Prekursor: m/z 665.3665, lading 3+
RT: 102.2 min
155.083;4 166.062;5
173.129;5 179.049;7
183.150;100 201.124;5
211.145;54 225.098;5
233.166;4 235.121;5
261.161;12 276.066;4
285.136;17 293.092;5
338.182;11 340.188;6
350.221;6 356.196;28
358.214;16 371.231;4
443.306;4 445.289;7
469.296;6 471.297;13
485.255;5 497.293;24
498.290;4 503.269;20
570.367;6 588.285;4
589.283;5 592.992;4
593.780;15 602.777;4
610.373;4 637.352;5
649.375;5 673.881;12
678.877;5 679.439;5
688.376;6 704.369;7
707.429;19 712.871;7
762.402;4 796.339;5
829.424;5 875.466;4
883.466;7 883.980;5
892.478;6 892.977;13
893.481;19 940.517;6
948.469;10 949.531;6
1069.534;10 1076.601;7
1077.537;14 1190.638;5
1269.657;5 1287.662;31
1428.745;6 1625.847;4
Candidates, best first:
#1 PLFLVHPIEGSTTVFHSL (near certain)
Mods: none | Formula: C95H144N22O25 | Theoretical neutral mass: 1993.0673 Da | Error: +5.2 ppm | Bonds covered: 9 of 17 | Protein: Fatty acid synthase (FASN, P49327) | Position in protein: 2243-2260 | Neutral mass: 1993.078 Da | Order not shown by the fragments: P1-L2, P7-I8, G10-V14, H16-L18
Labelled peaks: a2 183.150; y2-H2O 201.124; b2 211.145; int. HS 225.098; int. LF-CO 233.166; int. HP 235.121; int. LF 261.161; int. FH 285.136; y3-H2O 338.182; int. PIE 340.188; int. LVH 350.221; y3 356.196; b3 358.214; a4 443.306; b4 471.297; y4-H2O 485.255; int. FLVH 497.293; y4 503.269; b5 570.367; b12-H2O++ 637.352; b6 707.429; y13++ 712.871; y14++ 762.402; y16-H2O++ 883.466; y16++ 892.478; y9 948.469; y10 1077.537; y12-H2O 1269.657; y12 1287.662

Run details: The sample analysed here came from Homo sapiens. Sample details: material: cultured cells; fraction: HILIC fraction 06. MS/MS fragmentation: HCD.